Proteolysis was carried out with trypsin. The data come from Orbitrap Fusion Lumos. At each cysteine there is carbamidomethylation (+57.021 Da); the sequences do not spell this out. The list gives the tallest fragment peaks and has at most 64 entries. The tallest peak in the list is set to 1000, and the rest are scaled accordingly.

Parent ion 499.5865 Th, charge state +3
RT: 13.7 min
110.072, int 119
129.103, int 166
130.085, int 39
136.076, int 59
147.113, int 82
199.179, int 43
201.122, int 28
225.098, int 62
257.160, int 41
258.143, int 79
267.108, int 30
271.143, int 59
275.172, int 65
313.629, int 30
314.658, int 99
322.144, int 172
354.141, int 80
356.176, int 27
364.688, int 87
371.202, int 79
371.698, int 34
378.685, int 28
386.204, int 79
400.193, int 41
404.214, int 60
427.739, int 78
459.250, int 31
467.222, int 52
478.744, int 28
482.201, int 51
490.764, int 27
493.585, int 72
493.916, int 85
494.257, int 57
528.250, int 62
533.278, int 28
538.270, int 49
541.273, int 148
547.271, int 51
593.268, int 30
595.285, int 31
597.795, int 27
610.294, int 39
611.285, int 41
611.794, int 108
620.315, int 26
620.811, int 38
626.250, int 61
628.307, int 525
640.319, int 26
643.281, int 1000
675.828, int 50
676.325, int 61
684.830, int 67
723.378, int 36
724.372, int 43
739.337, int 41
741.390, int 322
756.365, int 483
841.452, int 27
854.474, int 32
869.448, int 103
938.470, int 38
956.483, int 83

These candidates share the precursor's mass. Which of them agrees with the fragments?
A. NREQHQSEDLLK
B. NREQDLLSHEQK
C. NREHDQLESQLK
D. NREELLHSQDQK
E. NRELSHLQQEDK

Answer: B, NREQDLLSHEQK.

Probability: 0.99
Annotated peaks: 643.281 = b5; 628.307 = y5; 756.365 = b6; 741.390 = y6; 322.144 = b5²⁺; 129.103 = y1-H2O; 541.273 = y4; 110.072 = imm H; 611.794 = b10²⁺; 869.448 = b7; 314.658 = y5²⁺; 493.916 = p-NH3³⁺; 956.483 = b8; 147.113 = y1; 354.141 = int SHE; 258.143 = y2-NH3; 371.202 = y6²⁺; 386.204 = y3-H2O; 427.739 = y7²⁺; 493.585 = p-H2O³⁺; 275.172 = y2; 528.250 = b4; 225.098 = int SH; 676.325 = b11²⁺ M+1; 626.250 = b5-NH3; 404.214 = y3; 271.143 = y4²⁺; 467.222 = int LSHE; 547.271 = b9²⁺; 482.201 = int SHEQ; 675.828 = b11²⁺; 538.270 = b9-H2O²⁺; 400.193 = b3; 257.160 = y2-H2O; 611.285 = y5-NH3; 739.337 = b6-NH3; 610.294 = y5-H2O; 130.085 = y1-NH3; 938.470 = b8-H2O; 723.378 = y6-H2O; 854.474 = y7; 313.629 = b5-NH3²⁺; 267.108 = int HE; 478.744 = b8²⁺; 378.685 = b6²⁺; 201.122 = int LS; 841.452 = a7